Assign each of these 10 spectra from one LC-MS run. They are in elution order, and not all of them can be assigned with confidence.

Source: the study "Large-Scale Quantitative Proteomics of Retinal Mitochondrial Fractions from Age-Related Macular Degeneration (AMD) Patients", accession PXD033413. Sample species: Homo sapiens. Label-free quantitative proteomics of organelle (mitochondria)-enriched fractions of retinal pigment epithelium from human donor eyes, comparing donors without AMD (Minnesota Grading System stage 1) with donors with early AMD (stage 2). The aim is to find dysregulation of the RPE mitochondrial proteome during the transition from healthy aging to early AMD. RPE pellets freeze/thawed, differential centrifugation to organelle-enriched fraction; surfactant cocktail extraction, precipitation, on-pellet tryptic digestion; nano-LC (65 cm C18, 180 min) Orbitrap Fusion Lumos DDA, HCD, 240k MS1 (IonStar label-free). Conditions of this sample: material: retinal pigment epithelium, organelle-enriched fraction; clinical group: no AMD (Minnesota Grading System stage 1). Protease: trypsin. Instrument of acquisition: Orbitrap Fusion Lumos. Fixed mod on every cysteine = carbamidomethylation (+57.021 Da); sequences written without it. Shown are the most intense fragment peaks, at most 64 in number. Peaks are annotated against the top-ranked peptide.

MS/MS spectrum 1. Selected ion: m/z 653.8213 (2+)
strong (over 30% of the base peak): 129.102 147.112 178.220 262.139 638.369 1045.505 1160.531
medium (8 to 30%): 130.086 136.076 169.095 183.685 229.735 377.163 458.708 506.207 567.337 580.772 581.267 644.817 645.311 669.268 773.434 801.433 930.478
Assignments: [(147.112, "y1 +K"), (262.139, "y2 +D"), (377.163, "y3 +D"), (930.478, "b8"), (1045.505, "b9 +D"), (1160.531, "b10 +D"), (580.772, "b10++"), (129.102, "y1-H2O"), (130.086, "y1-NH3"), (644.817, "precursor-H2O++"), (645.311, "precursor-NH3++")]
Call: HLNHLDISDDK, probable
Modifications: none | Neutral mass: 1305.628 Da

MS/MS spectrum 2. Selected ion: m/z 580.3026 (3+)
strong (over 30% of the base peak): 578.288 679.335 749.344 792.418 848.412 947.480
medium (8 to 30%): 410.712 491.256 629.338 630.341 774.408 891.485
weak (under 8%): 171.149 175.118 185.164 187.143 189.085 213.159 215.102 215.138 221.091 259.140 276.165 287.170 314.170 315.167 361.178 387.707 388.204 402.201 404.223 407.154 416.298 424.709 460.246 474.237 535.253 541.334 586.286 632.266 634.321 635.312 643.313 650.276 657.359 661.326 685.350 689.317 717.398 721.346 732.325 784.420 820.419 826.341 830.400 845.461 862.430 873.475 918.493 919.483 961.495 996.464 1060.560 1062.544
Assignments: [(175.118, "y1 +R"), (276.165, "y2 +T"), (404.223, "y3 +Q"), (491.256, "y4 +S"), (578.288, "y5 +S"), (679.335, "y6 +T"), (792.418, "y7 +L"), (891.485, "y8 +V"), (221.091, "b2 +YG"), (407.154, "b4 +AD"), (535.253, "b5 +K"), (650.276, "b6 +D"), (749.344, "b7 +V"), (848.412, "b8 +V"), (424.709, "b8++"), (947.480, "b9 +V"), (1060.560, "b10 +L"), (259.140, "y2-NH3"), (661.326, "y6-H2O"), (774.408, "y7-H2O"), (387.707, "y7-H2O++"), (873.475, "y8-H2O"), (632.266, "b6-H2O"), (830.400, "b8-H2O"), (721.346, "a7"), (820.419, "a8"), (919.483, "a9"), (185.164, "internal VL-CO"), (187.143, "internal LT-CO"), (189.085, "internal TS"), (213.159, "internal VL"), (215.102, "internal DV"), (215.138, "internal LT"), (314.170, "internal DVV"), (315.167, "internal ADK")]
Call: YGADKDVVVLTSSQTR, confident
Modifications: none | Neutral mass: 1737.886 Da

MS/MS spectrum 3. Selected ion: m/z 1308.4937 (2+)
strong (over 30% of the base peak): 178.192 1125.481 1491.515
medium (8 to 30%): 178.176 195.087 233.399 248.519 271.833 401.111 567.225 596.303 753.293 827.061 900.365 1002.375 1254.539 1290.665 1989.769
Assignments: [(567.225, "y4"), (753.293, "y6 +GE"), (900.365, "y7 +F"), (1125.481, "y10 +PGA"), (195.087, "b2 +GH"), (1491.515, "b12")]
Call: GHCLCGQCQCTEPGAFGEMCEK, possible
Neutral mass: 2614.973 Da

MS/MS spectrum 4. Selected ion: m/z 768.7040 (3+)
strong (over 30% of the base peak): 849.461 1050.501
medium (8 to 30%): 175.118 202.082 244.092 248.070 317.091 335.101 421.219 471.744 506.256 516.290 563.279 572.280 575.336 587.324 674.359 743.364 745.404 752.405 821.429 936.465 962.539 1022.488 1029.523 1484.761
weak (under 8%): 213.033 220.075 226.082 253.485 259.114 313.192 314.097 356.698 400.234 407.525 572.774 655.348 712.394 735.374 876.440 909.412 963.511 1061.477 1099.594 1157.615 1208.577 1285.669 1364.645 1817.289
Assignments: [(175.118, "y1 +R"), (400.234, "y4 +PAG"), (655.348, "y7 +PSA"), (752.405, "y8 +P"), (849.461, "y9 +P"), (962.539, "y10 +L"), (1099.594, "y11 +H"), (1484.761, "y15"), (248.070, "b2 +SC"), (335.101, "b3 +S"), (735.374, "y8-NH3"), (876.440, "y18-H2O++"), (317.091, "b3-H2O"), (220.075, "a2")]
Call: SCSVTDAVAEQGHLPPPSAPAGR, probable
Modifications: only the fixed ones | Neutral mass: 2303.090 Da

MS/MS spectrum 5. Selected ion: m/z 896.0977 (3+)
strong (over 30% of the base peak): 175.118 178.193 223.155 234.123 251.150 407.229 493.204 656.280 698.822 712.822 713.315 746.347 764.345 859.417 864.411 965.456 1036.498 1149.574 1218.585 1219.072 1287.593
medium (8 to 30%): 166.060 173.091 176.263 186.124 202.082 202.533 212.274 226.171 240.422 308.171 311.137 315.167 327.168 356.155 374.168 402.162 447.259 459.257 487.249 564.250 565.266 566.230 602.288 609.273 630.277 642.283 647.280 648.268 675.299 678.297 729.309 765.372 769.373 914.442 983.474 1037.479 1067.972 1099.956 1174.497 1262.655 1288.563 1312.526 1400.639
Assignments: [(447.259, "y4"), (864.411, "y8"), (965.456, "y9 +T"), (1036.498, "y10 +A"), (1149.574, "y11 +L"), (1262.655, "y12 +I"), (914.442, "y17++"), (1218.585, "y22++"), (251.150, "b2 +IH"), (308.171, "b3 +G"), (859.417, "b7"), (1287.593, "b11"), (712.822, "b12++ +H"), (769.373, "b13++ +I"), (223.155, "a2")]
Call: IHGLDWHPDSEHILATSSQDNSVK, probable
Modifications: none | Neutral mass: 2685.271 Da

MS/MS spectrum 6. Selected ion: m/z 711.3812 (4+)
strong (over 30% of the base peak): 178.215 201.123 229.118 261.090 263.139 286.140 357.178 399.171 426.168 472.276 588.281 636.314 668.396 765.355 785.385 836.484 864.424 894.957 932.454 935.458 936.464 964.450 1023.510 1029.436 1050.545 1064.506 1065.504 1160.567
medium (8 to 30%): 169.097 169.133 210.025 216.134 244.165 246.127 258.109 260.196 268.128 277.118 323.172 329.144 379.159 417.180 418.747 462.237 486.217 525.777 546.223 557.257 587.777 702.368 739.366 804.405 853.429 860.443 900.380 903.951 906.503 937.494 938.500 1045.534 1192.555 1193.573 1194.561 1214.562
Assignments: [(260.196, "y2 +IK"), (472.276, "y4 +PD"), (668.396, "y6 +PV"), (836.484, "y8 +PA"), (418.747, "y8++"), (1029.436, "b9"), (853.429, "b16++"), (903.951, "b17++ +T"), (894.957, "b17-H2O++")]
Call: AESKPEEEEPAKLPAVTVTPAPVPDIK, probable
Modifications: none | Neutral mass: 2841.496 Da

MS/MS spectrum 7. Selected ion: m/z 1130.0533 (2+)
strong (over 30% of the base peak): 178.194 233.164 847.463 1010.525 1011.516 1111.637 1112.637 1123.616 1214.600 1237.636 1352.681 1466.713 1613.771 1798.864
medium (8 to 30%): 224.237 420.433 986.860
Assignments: [(847.463, "y8"), (1010.525, "y9 +Y"), (1123.616, "y10 +L"), (1237.636, "y11 +N"), (1352.681, "y12 +D"), (1466.713, "y13 +N"), (1613.771, "y14 +F"), (1798.864, "y16 +GQ"), (233.164, "a2")]
Call: FIEAGQFNDNLYGTSIQSVR, probable
Modifications: none | Neutral mass: 2258.092 Da

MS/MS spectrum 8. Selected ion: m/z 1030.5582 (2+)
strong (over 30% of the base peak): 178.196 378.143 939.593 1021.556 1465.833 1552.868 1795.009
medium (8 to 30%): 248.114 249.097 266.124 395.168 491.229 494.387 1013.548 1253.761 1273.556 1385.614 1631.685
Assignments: [(939.593, "y8"), (1253.761, "y11 +SNL"), (1465.833, "y13 +PD"), (1552.868, "y14 +S"), (1795.009, "y16 +EL"), (266.124, "b2 +QH"), (395.168, "b3 +E"), (248.114, "b2-H2O"), (249.097, "b2-NH3"), (378.143, "b3-NH3"), (491.229, "b4-NH3"), (1021.556, "precursor-H2O++")]
Call: QHELSPDSNLPVQLLTIR, probable
Modifications: none | Neutral mass: 2059.102 Da

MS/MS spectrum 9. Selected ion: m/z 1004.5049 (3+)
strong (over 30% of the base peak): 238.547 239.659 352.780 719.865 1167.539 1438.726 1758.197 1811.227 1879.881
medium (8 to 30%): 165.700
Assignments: [(1438.726, "y13"), (719.865, "y13++"), (1167.539, "b11")]
Call: VDCSGLGPHIMPVPIPLDTAHLDLSSNR, possible
Neutral mass: 3010.493 Da

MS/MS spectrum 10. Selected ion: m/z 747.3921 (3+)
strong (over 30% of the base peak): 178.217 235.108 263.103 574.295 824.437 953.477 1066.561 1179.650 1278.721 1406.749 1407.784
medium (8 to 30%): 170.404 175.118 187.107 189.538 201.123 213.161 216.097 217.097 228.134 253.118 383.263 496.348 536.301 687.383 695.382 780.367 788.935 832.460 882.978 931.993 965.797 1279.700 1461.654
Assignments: [(175.118, "y1 +R"), (574.295, "y5"), (687.383, "y6 +I"), (824.437, "y7 +H"), (953.477, "y8 +E"), (1066.561, "y9 +I"), (1179.650, "y10 +L"), (1278.721, "y11 +V"), (788.935, "y14++ +AVQ"), (832.460, "y15++ +S"), (882.978, "y16++ +T"), (263.103, "b2 +FD"), (695.382, "y12-NH3++"), (235.108, "a2"), (213.161, "internal VL"), (216.097, "internal NT"), (228.134, "internal VQ")]
Call: FDVNTSAVQVLIEHIGNLDR, confident
Modifications: none | Neutral mass: 2239.154 Da